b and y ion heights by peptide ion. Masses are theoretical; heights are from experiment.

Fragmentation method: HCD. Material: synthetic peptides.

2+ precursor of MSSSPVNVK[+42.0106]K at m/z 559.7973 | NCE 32
- 147.113 [170] [y1]
- 219.080 [370] [b2]
- 306.112 [20] [b3]
- 317.218 [370] [y2]
- 363.729 [470] [y6^2+]
- 407.245 [110] [y7^2+]
- 416.287 [140] [y3]
- 530.330 [280] [y4]
- 629.398 [170] [y5]
- 726.451 [1000] [y6]
- 813.483 [320] [y7]
- 900.515 [610] [y8]
- 987.547 [470] [y9]

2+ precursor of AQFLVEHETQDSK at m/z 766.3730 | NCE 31
- 147.113 [130] [y1]
- 200.103 [1000] [b2]
- 234.145 [510] [y2]
- 347.171 [710] [b3]
- 349.172 [130] [y3]
- 422.693 [30] [y7^2+]
- 460.255 [170] [b4]
- 477.230 [50] [y4]
- 536.749 [90] [y9^2+]
- 559.324 [50] [b5]
- 578.278 [240] [y5]
- 593.291 [130] [y10^2+]
- 666.825 [360] [y11^2+]
- 688.366 [30] [b6]
- 707.321 [220] [y6]
- 730.854 [30] [y12^2+]
- 825.425 [60] [b7]
- 844.380 [420] [y7]
- 954.468 [100] [b8]
- 973.422 [540] [y8]
- 1055.516 [70] [b9]
- 1072.491 [550] [y9]
- 1183.574 [50] [b10]
- 1185.575 [320] [y10]
- 1298.601 [190] [b11]
- 1332.643 [370] [y11]
- 1385.633 [20] [b12]

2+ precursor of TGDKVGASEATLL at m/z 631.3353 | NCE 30
- 132.102 [217] [y1]
- 159.076 [130] [b2]
- 245.186 [942] [y2]
- 274.103 [101] [b3]
- 346.234 [72] [y3]
- 402.198 [159] [b4]
- 417.271 [14] [y4]
- 423.204 [464] [b9^2+]
- 458.722 [507] [b10^2+]
- 501.267 [348] [b5]
- 509.246 [536] [b11^2+]
- 558.288 [130] [b6]
- 565.788 [101] [b12^2+]
- 629.325 [304] [b7]
- 716.357 [188] [b8]
- 845.400 [420] [b9]
- 916.437 [565] [b10]
- 1017.485 [1000] [b11]
- 1130.569 [116] [b12]

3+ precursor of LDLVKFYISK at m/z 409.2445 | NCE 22
- 147.113 [30] [y1]
- 229.118 [220] [b2]
- 234.145 [70] [y2]
- 329.184 [20] [y5^2+]
- 342.202 [20] [b3]
- 347.229 [40] [y3]
- 393.231 [90] [y6^2+]
- 442.766 [150] [y7^2+]
- 499.308 [590] [y8^2+]
- 510.292 [40] [y4]
- 556.821 [1000] [y9^2+]
- 657.361 [80] [y5]
- 785.456 [120] [y6]
- 879.497 [30] [b7]
- 884.524 [30] [y7]

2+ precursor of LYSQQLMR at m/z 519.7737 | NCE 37
- 175.119 [140] [y1]
- 277.155 [70] [b2]
- 306.159 [70] [y2]
- 419.243 [90] [y3]
- 547.302 [140] [y4]
- 675.361 [110] [y5]
- 762.393 [1000] [y6]
- 925.456 [240] [y7]

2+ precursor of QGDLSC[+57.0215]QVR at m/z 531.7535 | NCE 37
- 175.119 [250] [y1]
- 186.087 [40] [b2]
- 274.187 [100] [y2]
- 281.642 [20] [y4^2+]
- 301.114 [60] [b3]
- 402.246 [150] [y3]
- 562.277 [420] [y4]
- 649.309 [1000] [y5]
- 762.393 [270] [y6]
- 877.420 [210] [y7]
- 934.441 [180] [y8]

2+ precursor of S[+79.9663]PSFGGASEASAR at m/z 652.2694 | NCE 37
- 175.119 [180] [y1]
- 246.156 [30] [y2]
- 265.058 [220] [b2]
- 333.188 [40] [y3]
- 352.090 [50] [b3]
- 404.225 [140] [y4]
- 533.268 [60] [y5]
- 620.300 [210] [y6]
- 691.337 [130] [y7]
- 748.358 [350] [y8]
- 805.380 [1000] [y9]
- 952.448 [630] [y10]
- 1039.480 [130] [y11]

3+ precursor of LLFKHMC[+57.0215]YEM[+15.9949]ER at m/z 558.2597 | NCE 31
- 175.119 [100] [y1]
- 227.175 [290] [b2]
- 304.162 [30] [y2]
- 320.202 [10] [b5^2+]
- 372.155 [10] [y5^2+]
- 374.244 [10] [b3]
- 451.197 [80] [y3]
- 452.170 [30] [y6^2+]
- 465.738 [30] [b7^2+]
- 517.691 [40] [y7^2+]
- 547.270 [20] [b8^2+]
- 580.240 [120] [y4]
- 586.220 [820] [y8^2+]
- 611.791 [10] [b9^2+]
- 639.398 [30] [b5]
- 650.268 [280] [y9^2+]
- 723.802 [1000] [y10^2+]
- 743.303 [170] [y5]
- 770.438 [20] [b6]
- 780.344 [400] [y11^2+]
- 903.333 [170] [y6]
- 1034.374 [180] [y7]
- 1171.433 [120] [y8]

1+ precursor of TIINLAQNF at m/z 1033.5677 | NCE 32
- 166.086 [160] [y1]
- 215.139 [1000] [b2]
- 280.129 [280] [y2]
- 328.223 [410] [b3]
- 408.188 [160] [y3]
- 442.266 [930] [b4]
- 479.225 [70] [y4]
- 555.350 [670] [b5]
- 592.309 [20] [y5]
- 626.387 [180] [b6]
- 754.446 [50] [b7]
- 868.489 [20] [b8]